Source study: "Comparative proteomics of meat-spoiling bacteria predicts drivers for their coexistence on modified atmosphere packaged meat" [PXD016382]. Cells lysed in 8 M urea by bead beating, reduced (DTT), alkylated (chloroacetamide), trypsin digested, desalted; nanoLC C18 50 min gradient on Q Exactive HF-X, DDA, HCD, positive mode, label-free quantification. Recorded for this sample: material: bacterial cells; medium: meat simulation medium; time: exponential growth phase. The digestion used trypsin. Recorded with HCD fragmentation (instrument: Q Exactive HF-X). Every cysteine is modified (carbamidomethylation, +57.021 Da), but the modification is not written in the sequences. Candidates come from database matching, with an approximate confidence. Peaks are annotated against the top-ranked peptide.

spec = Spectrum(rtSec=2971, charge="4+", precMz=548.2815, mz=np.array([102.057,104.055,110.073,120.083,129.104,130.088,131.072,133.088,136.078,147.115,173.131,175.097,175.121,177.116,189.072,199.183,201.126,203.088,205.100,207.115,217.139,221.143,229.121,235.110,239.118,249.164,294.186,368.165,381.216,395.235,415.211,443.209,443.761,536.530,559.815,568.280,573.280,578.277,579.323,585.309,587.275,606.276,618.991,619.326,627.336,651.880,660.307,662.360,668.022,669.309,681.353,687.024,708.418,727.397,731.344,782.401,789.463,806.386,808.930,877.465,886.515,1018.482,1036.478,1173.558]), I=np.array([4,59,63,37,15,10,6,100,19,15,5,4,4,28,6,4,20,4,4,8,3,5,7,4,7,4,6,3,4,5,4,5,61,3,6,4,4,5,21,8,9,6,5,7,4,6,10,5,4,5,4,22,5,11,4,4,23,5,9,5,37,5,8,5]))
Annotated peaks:
147.115	y1
294.186	y2
381.216	y3
579.323	y5
789.463	y7
395.235	y7(2+)
886.515	y8
443.761	y8(2+)
627.336	y11(2+)
727.397	y13(2+)
808.930	y14(2+)
877.465	y15(2+)
585.309	y15(3+)
618.991	y16(3+)
668.022	y17(3+)
687.024	y18(3+)
189.072	b2
129.104	y1-H2O
130.088	y1-NH3
173.131	internal SI-CO
201.126	internal SI
205.100	internal GF
207.115	internal SF-CO
235.110	internal SF
239.118	internal TH
443.209	internal GFTH
102.057	imm. E
104.055	imm. M
110.073	imm. H
120.083	imm. F
136.078	imm. Y
619.326	y16(3+) 13C
Top candidate: MGFTHYSITEHPPLPTSFK - 0.99
Chemical formula: C102H148N24O28S
Calculated mass: 2189.0616 Da
Precursor mass error: +16.1 ppm
Share of listed intensity explained: 65%
Backbone bonds with an ion: 13 of 18
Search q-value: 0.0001
Neutral mass: 2189.097 Da
Residues whose order the peaks leave open: S7-I8, T9-H11, P13-L14, P15-T16